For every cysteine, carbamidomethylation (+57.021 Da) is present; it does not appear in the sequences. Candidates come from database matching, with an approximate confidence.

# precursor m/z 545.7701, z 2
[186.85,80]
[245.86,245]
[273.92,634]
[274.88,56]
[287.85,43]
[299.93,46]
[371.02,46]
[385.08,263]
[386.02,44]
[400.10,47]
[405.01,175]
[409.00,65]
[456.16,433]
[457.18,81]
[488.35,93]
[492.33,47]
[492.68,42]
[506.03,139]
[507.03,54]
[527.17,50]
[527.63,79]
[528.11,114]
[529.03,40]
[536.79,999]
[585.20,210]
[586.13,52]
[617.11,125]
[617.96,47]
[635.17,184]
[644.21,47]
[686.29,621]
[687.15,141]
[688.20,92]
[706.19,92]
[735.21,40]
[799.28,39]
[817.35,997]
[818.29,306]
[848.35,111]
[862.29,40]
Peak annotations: 385.08 [y3], 456.16 [y4], 585.20 [y5], 686.29 [y6], 817.35 [y7], 409.00 [y7++], 273.92 [b2], 405.01 [b3], 506.03 [b4], 635.17 [b5], 706.19 [b6], 799.28 [y7-H2O], 400.10 [y7-H2O++], 617.11 [b5-H2O], 245.86 [a2], 536.79 [parent-H2O++], 386.02 [y3 isotope], 457.18 [y4 isotope], 507.03 [b4 isotope], 586.13 [y5 isotope], 617.96 [b5-H2O isotope], 687.15 [y6 isotope], 818.29 [y7 isotope]
Possible identities:
1. SWMTEAPLR [confident]
PTMs: none; Formula: C48H75N13O14S; Monoisotopic mass: 1089.5277 Da; Order not shown by the fragments: S1-W2, P7-R9

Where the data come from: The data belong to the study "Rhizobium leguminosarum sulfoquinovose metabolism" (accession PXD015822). The biological material was derived from Rhizobium cf. leguminosarum. Experimental condition: material: whole cell lysate; treatment: sulfoquinovose. Cleavage enzyme: trypsin. Instrument: LTQ Orbitrap Elite (fragmentation by CID). Fragment m/z values are accurate only to about 0.5.